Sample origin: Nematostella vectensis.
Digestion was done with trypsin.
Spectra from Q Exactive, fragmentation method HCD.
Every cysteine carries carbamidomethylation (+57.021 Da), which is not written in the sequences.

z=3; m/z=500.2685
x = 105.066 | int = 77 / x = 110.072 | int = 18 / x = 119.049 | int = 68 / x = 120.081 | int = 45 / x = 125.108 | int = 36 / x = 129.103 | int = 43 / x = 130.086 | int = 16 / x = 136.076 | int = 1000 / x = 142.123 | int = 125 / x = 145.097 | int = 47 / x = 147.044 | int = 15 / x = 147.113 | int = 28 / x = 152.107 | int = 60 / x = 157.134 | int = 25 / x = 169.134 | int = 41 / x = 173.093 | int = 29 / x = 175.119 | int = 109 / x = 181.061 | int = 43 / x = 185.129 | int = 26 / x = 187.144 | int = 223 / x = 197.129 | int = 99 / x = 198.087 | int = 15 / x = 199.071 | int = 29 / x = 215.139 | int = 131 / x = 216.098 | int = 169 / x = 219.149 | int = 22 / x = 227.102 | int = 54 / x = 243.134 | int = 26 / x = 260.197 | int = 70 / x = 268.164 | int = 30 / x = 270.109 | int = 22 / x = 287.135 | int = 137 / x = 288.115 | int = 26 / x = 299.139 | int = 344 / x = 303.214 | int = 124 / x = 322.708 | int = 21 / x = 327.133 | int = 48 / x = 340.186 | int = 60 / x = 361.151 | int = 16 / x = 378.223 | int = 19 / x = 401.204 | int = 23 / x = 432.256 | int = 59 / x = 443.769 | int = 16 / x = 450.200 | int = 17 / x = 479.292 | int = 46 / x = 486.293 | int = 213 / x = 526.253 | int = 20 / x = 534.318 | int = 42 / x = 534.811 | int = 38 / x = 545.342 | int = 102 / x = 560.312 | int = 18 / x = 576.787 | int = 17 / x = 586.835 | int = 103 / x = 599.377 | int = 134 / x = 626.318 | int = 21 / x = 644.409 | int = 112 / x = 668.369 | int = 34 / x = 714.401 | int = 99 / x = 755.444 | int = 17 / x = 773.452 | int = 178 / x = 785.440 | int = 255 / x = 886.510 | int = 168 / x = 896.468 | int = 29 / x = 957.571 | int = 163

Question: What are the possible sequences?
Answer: YYSQALEVLEKR
Posterior probability: 99%

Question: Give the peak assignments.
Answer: immonium Y = 136.076 | int. AL-CO = 157.134 | y1 = 175.119 | int. AL = 185.129 | int. SQ-H2O = 198.087 | int. LE-CO = 215.139 | int. SQ = 216.098 | int. LE = 243.134 | int. SQA = 287.135 | a2 = 299.139 | y2 = 303.214 | y5(2+) = 322.708 | b2 = 327.133 | y6-H2O(2+) = 378.223 | y3 = 432.256 | y7(2+) = 443.769 | int. YSQA = 450.200 | y8(2+) = 479.292 | y9-H2O(2+) = 534.318 | y9-NH3(2+) = 534.811 | y4 = 545.342 | y10(2+) = 586.835 | y5 = 644.409 | y11(2+) = 668.369 | y6-H2O = 755.444 | y6 = 773.452 | y8 = 957.571

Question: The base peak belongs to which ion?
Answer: m/z 136.076 is identified as immonium Y, representing the immonium ion of tyrosine.

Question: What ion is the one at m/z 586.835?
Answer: Peak m/z 586.835 -> y10(2+): the last 10 residues (SQALEVLEKR), charge 2+.